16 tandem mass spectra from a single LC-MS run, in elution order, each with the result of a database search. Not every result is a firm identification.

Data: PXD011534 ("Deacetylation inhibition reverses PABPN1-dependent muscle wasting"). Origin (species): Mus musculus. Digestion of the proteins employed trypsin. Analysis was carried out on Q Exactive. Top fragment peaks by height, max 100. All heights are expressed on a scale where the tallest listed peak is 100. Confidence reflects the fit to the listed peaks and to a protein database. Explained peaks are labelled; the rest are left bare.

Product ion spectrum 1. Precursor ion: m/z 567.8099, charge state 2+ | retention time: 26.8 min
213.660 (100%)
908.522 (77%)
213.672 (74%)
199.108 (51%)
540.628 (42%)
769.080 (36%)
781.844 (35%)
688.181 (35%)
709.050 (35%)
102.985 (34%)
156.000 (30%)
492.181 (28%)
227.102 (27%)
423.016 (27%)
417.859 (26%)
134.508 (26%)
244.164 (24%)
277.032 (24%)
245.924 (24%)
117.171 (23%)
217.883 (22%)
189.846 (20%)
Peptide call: no confident match

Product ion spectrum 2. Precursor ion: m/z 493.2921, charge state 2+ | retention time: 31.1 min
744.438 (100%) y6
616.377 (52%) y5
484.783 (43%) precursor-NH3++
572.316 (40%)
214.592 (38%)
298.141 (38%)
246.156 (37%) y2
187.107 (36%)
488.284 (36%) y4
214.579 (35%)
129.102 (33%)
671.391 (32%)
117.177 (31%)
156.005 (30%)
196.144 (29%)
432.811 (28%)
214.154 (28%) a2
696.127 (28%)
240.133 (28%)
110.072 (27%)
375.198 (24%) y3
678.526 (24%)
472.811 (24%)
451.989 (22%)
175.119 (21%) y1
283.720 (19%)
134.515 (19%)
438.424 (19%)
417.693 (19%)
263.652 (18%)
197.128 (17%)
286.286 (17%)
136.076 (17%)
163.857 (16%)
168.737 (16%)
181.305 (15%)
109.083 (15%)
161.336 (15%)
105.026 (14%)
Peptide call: QIQKLEAR
Posterior probability: 50%
Close rivals: QLQKLEAR, probability 50%
The I/L forms fit the peaks equally well.

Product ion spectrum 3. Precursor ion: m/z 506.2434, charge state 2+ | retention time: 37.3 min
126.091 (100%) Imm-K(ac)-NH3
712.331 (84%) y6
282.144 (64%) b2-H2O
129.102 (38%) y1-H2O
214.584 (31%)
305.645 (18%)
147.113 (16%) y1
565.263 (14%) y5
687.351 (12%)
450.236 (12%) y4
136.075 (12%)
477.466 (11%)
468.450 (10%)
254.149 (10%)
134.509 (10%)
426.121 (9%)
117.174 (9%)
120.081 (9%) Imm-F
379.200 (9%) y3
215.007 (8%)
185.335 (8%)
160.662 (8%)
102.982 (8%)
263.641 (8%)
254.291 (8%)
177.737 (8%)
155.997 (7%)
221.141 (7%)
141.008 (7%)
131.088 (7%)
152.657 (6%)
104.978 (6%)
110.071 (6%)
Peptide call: EK(+42.01)FDATMK
Posterior probability: 95%

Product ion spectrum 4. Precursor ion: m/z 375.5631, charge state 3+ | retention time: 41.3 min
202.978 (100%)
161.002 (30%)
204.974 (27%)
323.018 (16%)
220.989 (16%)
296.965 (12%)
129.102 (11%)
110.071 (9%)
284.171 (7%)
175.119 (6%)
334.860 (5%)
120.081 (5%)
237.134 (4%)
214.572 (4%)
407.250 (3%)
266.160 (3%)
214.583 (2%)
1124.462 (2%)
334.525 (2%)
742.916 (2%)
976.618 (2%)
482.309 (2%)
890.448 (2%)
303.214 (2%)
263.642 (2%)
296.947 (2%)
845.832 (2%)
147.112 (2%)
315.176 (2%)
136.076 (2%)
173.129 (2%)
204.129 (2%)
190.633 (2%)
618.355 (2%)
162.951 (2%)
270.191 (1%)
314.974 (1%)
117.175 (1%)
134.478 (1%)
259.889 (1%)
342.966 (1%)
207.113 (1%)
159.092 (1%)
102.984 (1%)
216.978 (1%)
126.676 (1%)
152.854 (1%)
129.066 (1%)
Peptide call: unknown

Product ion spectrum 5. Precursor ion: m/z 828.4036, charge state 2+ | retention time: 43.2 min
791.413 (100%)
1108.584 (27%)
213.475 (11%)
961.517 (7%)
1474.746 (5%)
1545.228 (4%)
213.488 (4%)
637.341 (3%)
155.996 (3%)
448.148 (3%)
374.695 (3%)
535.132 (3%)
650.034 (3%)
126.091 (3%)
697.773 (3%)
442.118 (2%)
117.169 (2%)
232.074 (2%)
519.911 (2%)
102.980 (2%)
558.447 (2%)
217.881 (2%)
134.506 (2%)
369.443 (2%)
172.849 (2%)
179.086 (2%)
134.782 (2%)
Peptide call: not identified

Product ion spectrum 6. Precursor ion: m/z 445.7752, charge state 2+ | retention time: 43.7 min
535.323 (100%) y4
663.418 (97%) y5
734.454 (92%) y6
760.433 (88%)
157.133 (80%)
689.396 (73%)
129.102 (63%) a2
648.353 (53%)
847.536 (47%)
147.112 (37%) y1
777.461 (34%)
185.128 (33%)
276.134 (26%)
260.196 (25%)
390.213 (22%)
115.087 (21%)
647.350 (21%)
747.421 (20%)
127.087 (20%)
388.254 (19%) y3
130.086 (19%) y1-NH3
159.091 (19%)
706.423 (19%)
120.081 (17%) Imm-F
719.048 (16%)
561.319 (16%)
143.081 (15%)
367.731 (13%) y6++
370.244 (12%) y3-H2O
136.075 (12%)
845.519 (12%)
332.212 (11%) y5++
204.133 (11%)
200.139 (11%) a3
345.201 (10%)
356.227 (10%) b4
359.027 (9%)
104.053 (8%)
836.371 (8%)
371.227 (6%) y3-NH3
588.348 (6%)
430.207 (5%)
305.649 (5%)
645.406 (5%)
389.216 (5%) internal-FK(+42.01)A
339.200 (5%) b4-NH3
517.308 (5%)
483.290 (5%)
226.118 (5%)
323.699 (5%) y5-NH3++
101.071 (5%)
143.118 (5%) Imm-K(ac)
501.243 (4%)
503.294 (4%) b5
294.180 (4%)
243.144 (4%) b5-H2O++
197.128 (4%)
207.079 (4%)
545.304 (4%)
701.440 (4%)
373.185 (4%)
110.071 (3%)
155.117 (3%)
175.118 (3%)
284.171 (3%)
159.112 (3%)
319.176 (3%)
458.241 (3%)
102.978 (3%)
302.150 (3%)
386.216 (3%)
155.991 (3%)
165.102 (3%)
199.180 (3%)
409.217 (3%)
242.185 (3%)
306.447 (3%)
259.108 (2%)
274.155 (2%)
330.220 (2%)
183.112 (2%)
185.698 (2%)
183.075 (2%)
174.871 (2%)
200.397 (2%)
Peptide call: VGAKFK(+42.01)AK
Posterior probability: 70%

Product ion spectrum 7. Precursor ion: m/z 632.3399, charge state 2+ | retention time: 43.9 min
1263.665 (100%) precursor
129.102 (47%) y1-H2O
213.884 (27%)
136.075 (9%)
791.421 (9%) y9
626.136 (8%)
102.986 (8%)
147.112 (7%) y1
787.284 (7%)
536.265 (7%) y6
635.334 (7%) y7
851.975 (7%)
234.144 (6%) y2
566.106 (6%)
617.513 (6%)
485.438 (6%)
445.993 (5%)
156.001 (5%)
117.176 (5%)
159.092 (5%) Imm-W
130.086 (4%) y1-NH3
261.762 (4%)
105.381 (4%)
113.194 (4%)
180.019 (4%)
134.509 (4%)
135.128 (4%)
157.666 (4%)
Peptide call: KGTWGVVSAGSSK
Posterior probability: 90%

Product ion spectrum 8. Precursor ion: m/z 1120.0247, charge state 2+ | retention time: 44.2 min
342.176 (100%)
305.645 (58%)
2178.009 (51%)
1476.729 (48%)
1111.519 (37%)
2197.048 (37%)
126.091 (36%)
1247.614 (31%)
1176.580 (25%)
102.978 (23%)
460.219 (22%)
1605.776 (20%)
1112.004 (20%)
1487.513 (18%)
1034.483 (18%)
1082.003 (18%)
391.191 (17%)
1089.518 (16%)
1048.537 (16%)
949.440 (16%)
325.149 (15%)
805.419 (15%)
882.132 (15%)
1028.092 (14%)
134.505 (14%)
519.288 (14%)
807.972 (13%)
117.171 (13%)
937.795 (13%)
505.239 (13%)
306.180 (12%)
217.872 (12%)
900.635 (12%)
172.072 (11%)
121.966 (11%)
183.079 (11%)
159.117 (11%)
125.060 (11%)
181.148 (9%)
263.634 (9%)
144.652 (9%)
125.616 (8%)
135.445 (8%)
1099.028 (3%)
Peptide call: not identified

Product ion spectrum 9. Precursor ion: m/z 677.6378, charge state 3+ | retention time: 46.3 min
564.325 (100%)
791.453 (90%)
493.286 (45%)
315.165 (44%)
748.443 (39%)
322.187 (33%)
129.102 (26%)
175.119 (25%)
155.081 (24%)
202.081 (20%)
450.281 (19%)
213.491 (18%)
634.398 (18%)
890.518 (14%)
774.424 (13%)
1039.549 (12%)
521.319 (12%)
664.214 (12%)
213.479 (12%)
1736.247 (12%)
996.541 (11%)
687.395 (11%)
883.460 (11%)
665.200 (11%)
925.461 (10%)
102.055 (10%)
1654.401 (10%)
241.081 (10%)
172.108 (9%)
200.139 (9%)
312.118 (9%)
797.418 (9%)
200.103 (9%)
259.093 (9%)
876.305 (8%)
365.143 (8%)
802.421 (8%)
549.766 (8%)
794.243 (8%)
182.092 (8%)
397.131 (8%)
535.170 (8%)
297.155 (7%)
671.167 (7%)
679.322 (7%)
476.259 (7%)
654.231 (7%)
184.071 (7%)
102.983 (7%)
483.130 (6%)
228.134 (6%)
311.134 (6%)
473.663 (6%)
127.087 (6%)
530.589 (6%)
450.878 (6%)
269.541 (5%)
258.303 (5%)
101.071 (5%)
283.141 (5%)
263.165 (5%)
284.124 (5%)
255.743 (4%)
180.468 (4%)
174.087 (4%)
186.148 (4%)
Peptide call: unassigned

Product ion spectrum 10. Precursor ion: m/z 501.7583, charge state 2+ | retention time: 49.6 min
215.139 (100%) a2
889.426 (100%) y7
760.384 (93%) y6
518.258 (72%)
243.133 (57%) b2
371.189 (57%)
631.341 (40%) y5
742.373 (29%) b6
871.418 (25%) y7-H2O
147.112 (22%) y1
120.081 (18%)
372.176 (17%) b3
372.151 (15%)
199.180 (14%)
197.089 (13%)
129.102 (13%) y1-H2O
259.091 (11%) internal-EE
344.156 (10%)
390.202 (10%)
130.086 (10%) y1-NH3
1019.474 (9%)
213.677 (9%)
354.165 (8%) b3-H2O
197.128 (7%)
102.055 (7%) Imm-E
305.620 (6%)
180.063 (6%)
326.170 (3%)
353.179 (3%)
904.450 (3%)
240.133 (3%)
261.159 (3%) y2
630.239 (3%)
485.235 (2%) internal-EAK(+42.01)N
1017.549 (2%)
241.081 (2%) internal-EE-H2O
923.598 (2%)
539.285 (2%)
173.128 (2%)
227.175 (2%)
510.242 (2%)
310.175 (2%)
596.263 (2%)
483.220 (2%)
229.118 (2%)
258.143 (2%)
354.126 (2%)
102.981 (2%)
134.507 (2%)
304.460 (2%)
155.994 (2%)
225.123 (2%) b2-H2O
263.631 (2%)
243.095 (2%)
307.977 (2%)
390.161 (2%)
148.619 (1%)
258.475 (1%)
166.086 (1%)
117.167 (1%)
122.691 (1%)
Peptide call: LEEEAK(+42.01)NK
Posterior probability: 70%

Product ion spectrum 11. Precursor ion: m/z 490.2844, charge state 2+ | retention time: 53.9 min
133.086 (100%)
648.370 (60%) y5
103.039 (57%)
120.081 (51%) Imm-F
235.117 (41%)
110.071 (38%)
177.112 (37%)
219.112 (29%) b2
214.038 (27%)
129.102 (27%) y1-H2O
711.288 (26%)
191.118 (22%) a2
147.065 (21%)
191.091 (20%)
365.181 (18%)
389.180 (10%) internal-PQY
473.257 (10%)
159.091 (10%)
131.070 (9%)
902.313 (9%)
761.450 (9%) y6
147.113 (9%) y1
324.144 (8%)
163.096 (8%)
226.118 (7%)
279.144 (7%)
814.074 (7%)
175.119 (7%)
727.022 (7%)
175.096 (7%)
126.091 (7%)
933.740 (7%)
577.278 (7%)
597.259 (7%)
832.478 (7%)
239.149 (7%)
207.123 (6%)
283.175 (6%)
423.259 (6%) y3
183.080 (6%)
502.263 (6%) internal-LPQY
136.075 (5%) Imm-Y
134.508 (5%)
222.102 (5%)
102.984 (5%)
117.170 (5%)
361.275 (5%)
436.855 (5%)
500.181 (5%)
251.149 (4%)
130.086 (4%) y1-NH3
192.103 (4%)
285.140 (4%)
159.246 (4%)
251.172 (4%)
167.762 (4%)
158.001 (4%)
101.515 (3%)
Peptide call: FALPQYLK
Posterior probability: 80%

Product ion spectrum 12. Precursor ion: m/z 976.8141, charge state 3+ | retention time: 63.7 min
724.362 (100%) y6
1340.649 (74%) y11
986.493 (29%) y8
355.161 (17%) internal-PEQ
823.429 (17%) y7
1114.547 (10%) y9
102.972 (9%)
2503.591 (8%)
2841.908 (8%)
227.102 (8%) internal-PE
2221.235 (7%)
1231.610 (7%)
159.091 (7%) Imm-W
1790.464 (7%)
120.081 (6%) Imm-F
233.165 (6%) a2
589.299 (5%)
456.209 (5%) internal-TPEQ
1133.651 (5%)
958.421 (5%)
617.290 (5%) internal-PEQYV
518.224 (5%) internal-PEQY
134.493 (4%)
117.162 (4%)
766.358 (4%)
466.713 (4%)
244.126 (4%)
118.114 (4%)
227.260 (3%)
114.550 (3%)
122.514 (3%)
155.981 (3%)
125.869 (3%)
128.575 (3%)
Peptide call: FIWTNHK(+42.01)FNVSATPEQYVPYSTTR
Posterior probability: 60%

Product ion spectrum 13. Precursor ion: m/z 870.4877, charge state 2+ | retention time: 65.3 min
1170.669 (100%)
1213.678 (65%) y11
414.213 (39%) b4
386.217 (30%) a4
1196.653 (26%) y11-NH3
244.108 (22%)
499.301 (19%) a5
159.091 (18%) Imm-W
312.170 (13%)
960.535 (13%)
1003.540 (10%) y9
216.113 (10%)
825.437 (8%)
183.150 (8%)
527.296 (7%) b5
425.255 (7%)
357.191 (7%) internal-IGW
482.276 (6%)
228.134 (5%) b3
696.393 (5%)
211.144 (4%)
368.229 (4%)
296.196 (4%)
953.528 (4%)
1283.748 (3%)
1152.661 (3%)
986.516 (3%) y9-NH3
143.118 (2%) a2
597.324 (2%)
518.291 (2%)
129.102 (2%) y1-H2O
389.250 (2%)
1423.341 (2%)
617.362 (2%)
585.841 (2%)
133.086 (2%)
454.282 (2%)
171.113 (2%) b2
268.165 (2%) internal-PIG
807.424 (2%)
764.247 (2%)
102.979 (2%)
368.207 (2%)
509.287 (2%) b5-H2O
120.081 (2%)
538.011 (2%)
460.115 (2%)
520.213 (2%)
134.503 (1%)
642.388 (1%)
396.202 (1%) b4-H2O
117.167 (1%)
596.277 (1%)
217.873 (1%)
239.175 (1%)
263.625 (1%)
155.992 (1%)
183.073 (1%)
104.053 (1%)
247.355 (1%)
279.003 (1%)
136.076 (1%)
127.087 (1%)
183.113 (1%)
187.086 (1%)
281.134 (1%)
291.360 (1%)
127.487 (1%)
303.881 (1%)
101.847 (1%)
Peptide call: GIGWIPIGSLDQEKVK
Posterior probability: 75%

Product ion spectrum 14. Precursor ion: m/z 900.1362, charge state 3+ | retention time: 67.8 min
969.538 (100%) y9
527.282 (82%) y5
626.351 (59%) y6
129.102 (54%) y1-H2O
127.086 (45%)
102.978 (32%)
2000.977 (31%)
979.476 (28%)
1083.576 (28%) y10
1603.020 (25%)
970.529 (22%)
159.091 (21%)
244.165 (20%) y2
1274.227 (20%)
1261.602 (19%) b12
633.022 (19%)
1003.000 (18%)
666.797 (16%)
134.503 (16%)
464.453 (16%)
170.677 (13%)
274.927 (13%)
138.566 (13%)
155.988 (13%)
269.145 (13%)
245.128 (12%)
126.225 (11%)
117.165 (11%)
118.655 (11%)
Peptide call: YGVGEPLESESLIAK(+42.01)NPFVVPDAPK
Posterior probability: 90%

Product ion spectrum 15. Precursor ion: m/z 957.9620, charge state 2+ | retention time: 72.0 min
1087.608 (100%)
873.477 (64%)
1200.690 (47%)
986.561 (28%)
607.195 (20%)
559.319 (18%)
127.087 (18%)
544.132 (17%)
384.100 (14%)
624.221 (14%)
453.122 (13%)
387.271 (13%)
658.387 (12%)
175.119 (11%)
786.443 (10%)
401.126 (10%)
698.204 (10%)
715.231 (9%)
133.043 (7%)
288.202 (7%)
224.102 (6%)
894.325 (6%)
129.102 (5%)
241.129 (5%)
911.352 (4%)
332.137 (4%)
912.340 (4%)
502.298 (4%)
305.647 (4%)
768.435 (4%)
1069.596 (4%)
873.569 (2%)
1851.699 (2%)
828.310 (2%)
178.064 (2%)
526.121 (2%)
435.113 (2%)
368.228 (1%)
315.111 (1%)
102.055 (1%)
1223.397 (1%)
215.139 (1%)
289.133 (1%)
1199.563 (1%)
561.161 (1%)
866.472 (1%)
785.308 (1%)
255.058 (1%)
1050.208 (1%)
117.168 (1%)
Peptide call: unassigned

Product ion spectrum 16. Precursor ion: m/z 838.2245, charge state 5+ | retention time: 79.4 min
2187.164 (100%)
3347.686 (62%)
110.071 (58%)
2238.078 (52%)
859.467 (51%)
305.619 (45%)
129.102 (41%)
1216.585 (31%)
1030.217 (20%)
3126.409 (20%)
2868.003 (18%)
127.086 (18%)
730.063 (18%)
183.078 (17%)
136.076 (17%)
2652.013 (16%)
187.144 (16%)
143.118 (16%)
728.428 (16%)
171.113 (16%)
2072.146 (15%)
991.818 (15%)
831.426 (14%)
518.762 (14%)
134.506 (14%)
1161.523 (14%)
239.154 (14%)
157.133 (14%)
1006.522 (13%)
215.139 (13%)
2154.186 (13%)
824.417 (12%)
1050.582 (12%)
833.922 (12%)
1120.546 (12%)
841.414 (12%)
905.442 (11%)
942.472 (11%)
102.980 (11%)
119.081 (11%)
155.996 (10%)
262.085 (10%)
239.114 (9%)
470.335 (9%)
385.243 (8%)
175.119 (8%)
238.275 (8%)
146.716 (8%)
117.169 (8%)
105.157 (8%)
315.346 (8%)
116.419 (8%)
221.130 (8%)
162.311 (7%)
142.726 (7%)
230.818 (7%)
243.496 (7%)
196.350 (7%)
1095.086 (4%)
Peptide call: no confident match